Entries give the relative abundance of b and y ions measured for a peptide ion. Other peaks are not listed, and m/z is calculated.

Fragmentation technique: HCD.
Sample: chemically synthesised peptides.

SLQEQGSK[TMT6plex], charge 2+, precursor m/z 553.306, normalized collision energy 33
(201.123,33) = b2
(324.698,4) = y4^2
(329.182,8) = b3
(376.276,34) = y1
(463.308,17) = y2
(520.329,100) = y3
(648.388,54) = y4
(777.430,54) = y5
(905.489,7) = y6

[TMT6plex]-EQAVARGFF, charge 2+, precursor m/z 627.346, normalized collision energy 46
(166.086,12) = y1
(313.155,6) = y2
(359.213,30) = b1
(442.761,5) = b6^2
(487.271,56) = b2
(526.277,5) = y4
(558.308,100) = b3
(597.314,9) = y5
(657.377,51) = b4
(696.383,7) = y6
(728.414,21) = b5
(767.420,8) = y7
(895.478,14) = y8

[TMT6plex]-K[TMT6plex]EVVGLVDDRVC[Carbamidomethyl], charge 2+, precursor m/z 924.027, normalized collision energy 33
(179.048,24) = y1
(278.117,6) = y2
(434.218,46) = y3
(542.860,5) = b6^2
(549.245,100) = y4
(587.428,23) = b1
(592.394,4) = b7^2
(649.908,9) = b8^2
(707.421,12) = b9^2
(716.471,14) = b2
(785.472,48) = b10^2
(815.539,15) = b3
(835.006,21) = b11^2
(914.608,11) = b4
(933.446,8) = y8
(1032.514,6) = y9
(1084.713,7) = b6
(1131.583,10) = y10
(1183.781,6) = b7
(1260.625,10) = y11
(1298.808,45) = b8
(1413.835,17) = b9

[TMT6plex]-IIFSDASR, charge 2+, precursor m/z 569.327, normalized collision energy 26
(175.119,17) = y1
(262.151,3) = y2
(333.188,100) = y3
(343.254,22) = b1
(456.338,12) = b2
(535.247,4) = y5
(603.407,6) = b3
(682.315,12) = y6
(690.439,4) = b4
(795.400,31) = y7
(805.466,95) = b5
(876.503,15) = b6
(963.535,14) = b7

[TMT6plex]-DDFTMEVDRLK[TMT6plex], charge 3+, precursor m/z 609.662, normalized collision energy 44
(323.234,70) = y3^2
(345.197,33) = b1
(376.276,75) = y1
(380.748,3) = y4^2
(430.282,24) = y5^2
(460.224,100) = b2
(489.360,46) = y2
(494.803,3) = y6^2
(560.323,3) = y7^2
(607.292,35) = b3
(610.847,5) = y8^2
(645.461,6) = y3
(669.813,8) = b9^2
(684.381,18) = y9^2
(708.340,47) = b4
(726.356,2) = b10^2
(741.895,12) = y10^2
(760.488,3) = y4
(839.381,20) = b5
(859.556,3) = y5
(968.423,20) = b6
(988.599,3) = y6
(1067.492,2) = b7
(1119.639,4) = y7
(1182.519,7) = b8
(1220.687,2) = y8

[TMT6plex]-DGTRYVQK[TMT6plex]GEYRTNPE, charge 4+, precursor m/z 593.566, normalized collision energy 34
(245.113,86) = y2
(330.187,38) = b4^2
(345.197,41) = b1
(359.156,7) = y3
(402.219,3) = b2
(411.719,7) = b5^2
(469.610,3) = b8^3
(488.617,3) = b9^3
(503.266,7) = b3
(525.282,7) = b7^2
(531.631,48) = b10^3
(585.986,17) = b11^3
(638.020,7) = b12^3
(661.849,28) = y9^2
(671.702,14) = b13^3
(676.355,100) = y15^3
(709.716,10) = b14^3
(725.878,41) = y10^2
(775.412,14) = y11^2
(779.368,28) = y6
(856.944,24) = y12^2
(965.432,17) = y8

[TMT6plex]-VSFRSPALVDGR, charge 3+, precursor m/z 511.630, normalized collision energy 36
(175.119,8) = y1
(232.140,100) = y2
(329.239,6) = b1
(347.167,5) = y3
(360.224,23) = b4^2
(364.208,4) = y7^2
(403.740,8) = b5^2
(416.271,8) = b2
(446.236,7) = y4
(487.785,9) = b7^2
(544.327,18) = b8^2
(559.320,11) = y5
(563.339,6) = b3
(593.861,8) = b9^2
(602.825,5) = y11^2
(630.357,10) = y6
(651.374,78) = b10^2
(679.885,7) = b11^2
(727.410,21) = y7
(814.442,10) = y8
(1087.646,2) = b8

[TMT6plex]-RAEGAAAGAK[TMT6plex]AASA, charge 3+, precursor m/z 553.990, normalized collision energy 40
(177.087,5) = y2
(193.639,16) = b1^2
(229.158,5) = b2^2
(248.124,16) = y3
(293.679,49) = b3^2
(322.190,35) = b4^2
(357.708,41) = b5^2
(386.271,16) = b1
(393.227,38) = b6^2
(438.261,5) = y8^2
(457.256,35) = b8^2
(509.298,16) = y10^2
(586.351,16) = b3
(643.372,14) = b4
(671.404,100) = b10^2
(706.922,78) = b11^2
(714.410,22) = b5
(742.441,16) = b12^2
(747.456,19) = y6
(785.447,14) = b6
(785.957,5) = b13^2
(875.515,22) = y8
(913.505,27) = b8
(946.552,11) = y9
(1074.610,5) = y11

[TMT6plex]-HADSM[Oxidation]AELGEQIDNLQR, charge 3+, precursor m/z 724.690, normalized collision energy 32
(175.119,30) = y1
(277.150,7) = b3^2
(303.178,13) = y2
(320.666,30) = b4^2
(367.229,10) = b1
(394.184,100) = b5^2
(416.262,10) = y3
(429.702,87) = b6^2
(438.266,7) = b2
(494.224,97) = b7^2
(530.305,50) = y4
(550.766,17) = b8^2
(553.293,27) = b3
(579.277,13) = b9^2
(640.325,20) = b4
(643.798,7) = b10^2
(645.331,63) = y5
(707.827,3) = b11^2
(758.416,50) = y6
(787.361,23) = b5
(858.398,17) = b6
(886.474,40) = y7
(987.440,40) = b7
(1015.517,23) = y8
(1072.538,93) = y9
(1100.524,10) = b8
(1157.546,3) = b9
(1185.622,30) = y10
(1286.588,7) = b10
(1314.665,7) = y11
(1385.702,3) = y12

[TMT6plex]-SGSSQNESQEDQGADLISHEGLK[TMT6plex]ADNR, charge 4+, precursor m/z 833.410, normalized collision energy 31
(175.119,3) = y1
(289.162,30) = y2
(374.224,3) = b2
(423.568,1) = y9^3
(452.579,2) = y10^3
(461.256,10) = b3
(475.226,2) = y4
(501.798,7) = y7^2
(527.969,6) = y12^3
(548.288,13) = b4
(566.320,9) = y8^2
(589.990,4) = y14^3
(608.997,8) = y15^3
(634.849,6) = y9^2
(651.683,7) = y16^3
(676.346,46) = b5
(678.365,28) = y10^2
(690.026,8) = y17^3
(733.040,10) = y18^3
(734.907,17) = y11^2
(775.726,7) = y19^3
(790.389,29) = b6
(791.449,25) = y12^2
(804.737,18) = y20^3
(832.484,2) = y5
(847.751,2) = y21^3
(848.963,34) = y13^2
(884.481,26) = y14^2
(885.765,3) = y22^3
(912.992,100) = y15^2
(919.432,50) = b7
(977.021,33) = y16^2
(1002.589,3) = y7
(1006.464,28) = b8
(1014.827,13) = b25^3
(1034.535,73) = y17^2
(1052.841,2) = b26^3
(1099.056,58) = y18^2
(1131.632,3) = y8
(1134.522,16) = b9
(1163.085,21) = y19^2
(1165.022,3) = b20^2
(1206.601,28) = y20^2
(1263.565,9) = b10
(1271.123,3) = y21^2
(1328.144,3) = y22^2
(1355.723,3) = y10
(1378.592,10) = b11

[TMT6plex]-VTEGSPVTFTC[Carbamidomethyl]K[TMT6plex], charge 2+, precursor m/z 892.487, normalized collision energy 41
(329.239,100) = b1
(376.276,58) = y1
(430.286,85) = b2
(536.306,53) = y2
(559.329,53) = b3
(616.350,44) = b4
(637.354,42) = y3
(703.382,63) = b5
(784.422,35) = y4
(800.435,7) = b6
(885.470,48) = y5
(899.504,25) = b7
(984.539,8) = y6
(1000.551,15) = b8
(1081.591,32) = y7
(1225.645,10) = y9
(1354.687,4) = y10